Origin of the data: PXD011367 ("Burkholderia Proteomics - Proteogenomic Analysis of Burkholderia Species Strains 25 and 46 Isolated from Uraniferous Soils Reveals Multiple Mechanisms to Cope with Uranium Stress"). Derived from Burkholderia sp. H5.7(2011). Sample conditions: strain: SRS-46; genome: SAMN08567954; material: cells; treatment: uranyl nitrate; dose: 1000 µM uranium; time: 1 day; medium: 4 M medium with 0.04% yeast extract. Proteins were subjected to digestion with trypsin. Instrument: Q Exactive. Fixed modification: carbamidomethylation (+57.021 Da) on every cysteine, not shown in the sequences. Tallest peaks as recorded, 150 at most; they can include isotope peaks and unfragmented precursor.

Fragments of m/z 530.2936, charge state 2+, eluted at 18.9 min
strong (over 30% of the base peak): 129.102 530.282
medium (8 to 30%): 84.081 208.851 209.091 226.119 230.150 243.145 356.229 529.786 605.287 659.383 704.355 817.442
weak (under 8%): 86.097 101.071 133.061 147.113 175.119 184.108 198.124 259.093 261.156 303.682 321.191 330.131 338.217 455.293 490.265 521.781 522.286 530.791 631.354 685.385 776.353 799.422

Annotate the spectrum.
y1 133.06; y2 261.16; y4 490.27; y5 605.29; y6 704.36; y7 817.44; b2 243.15; b3 356.23; b4 455.29; b7 799.42; b2-NH3 226.12; b3-H2O 338.22; precursor-NH3^2+ 521.78; immonium K-NH3 84.08; immonium L/I 86.10; immonium Q 101.07; precursor-NH3^2+ isotope 522.29

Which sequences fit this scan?
NKLVDQTKN
Estimated probability: 99%

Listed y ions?
y1, y2, y4, y5, y6 and y7.

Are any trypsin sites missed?
Cleavage did not occur after K2 and K8; the total is 2.

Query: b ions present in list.
b2, b3, b4 and b7.